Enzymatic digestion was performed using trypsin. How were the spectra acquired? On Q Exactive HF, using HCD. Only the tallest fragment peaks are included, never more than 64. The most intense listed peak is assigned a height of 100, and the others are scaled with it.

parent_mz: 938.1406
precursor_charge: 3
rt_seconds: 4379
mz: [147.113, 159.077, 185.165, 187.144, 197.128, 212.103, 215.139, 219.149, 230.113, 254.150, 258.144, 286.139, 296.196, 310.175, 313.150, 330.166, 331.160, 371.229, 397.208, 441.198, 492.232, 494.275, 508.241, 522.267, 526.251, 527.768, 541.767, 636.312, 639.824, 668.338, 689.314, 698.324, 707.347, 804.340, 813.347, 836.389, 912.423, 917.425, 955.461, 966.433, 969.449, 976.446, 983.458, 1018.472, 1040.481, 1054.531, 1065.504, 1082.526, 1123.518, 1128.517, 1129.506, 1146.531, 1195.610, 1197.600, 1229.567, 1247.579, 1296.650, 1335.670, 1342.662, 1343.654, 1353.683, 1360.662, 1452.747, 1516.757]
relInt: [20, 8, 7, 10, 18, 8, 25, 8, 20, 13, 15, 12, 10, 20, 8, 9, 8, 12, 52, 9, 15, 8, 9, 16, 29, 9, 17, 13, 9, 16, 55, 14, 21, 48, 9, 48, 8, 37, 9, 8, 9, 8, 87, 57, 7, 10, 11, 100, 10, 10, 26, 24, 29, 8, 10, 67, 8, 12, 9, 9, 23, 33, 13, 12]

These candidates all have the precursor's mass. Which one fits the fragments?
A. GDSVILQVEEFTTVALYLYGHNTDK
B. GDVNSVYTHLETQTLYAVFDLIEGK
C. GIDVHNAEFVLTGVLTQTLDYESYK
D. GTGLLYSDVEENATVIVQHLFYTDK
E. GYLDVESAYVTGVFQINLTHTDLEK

Choice C, GIDVHNAEFVLTGVLTQTLDYESYK. Matched b and y ions stand at 1 for A, 2 for B, 25 for C, 3 for D and 2 for E.

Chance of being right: 99%
Peak labels:
ion	m/z
y1	147.11
TG internal	159.08
LT-CO internal	187.14
LT-H2O internal	197.13
TQ-H2O internal	212.10
LT internal	215.14
TQ internal	230.11
a3	258.14
b3	286.14
y2	310.18
TQT-H2O internal	313.15
TLD internal	330.17
TQT internal	331.16
VLTG internal	371.23
y3	397.21
b9 2+	492.23
a5	494.28
y4-H2O	508.24
b5	522.27
y4	526.25
b10 2+	541.77
b6	636.31
b12-H2O 2+	639.82
b13-H2O 2+	668.34
y5	689.31
b7	707.35
y6	804.34
b8	836.39
y7	917.43
a9	955.46
b9-NH3	966.43
b9	983.46
y8	1018.47
a10	1054.53
b10-NH3	1065.50
b10	1082.53
y9-H2O	1128.52
y9-NH3	1129.51
y9	1146.53
b11	1195.61
y10-H2O	1229.57
y10	1247.58
b12	1296.65
b13-H2O	1335.67
y11-H2O	1342.66
y11-H2O isotope	1343.65
b13	1353.68
y11	1360.66
b14	1452.75
y13	1516.76